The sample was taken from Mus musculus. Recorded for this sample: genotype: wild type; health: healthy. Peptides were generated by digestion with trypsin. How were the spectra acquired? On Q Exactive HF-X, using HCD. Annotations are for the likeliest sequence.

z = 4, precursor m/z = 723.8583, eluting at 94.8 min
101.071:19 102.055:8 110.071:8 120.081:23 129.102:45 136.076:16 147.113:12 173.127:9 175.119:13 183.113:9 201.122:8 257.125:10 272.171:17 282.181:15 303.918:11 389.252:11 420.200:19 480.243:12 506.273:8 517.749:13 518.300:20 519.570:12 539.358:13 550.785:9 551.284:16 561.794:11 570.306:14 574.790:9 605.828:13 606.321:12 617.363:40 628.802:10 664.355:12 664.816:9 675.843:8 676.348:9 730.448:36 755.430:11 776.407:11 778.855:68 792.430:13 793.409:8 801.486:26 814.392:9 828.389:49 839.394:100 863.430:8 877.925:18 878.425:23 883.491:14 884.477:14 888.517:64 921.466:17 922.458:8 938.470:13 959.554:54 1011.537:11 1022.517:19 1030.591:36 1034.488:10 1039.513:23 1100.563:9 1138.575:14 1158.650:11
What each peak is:
ion	m/z
y1 +K	147.113
y4 +FGE	480.243
y7 +PFD	839.394
y7²⁺	420.200
y8 +V	938.470
y9 +T	1039.513
y10 +V	1138.575
y25³⁺	878.425
b12²⁺	628.802
b15²⁺ +AND	778.855
b15³⁺	519.570
b16²⁺ +V	828.389
b17²⁺ +V	877.925
y1-H2O	129.102
Imm-E	102.055
Imm-H	110.071
Imm-F	120.081
Candidates:
1. MKETAHSVLGSDANDVVVTVPFDFGEK, 90%
Formula: C127H198N32O43S
Calculated monoisotopic mass: 2891.4011 Da
Backbone bonds with an ion: 10 of 26
From protein: Heat shock 70 kDa protein 14 (Hspa14, Q99M31)
Taxon: Mus musculus
Measured neutral mass: 2891.404 Da
Stretches of unproven order: M1-K2, E3-D12, A13-D15, P21-D23, F24-E26
Further peaks fit a co-eluting peptide: KPSLLSEQQQAASALVETIR, 3+, precursor 723.74. Ions: y1 175.119, y3 389.252, b5 539.358, y5 617.363, y6 730.448, b7 755.430, y7 801.486, b8 883.491, y8 888.517, y9 959.554, y10 1030.591, y11 1158.650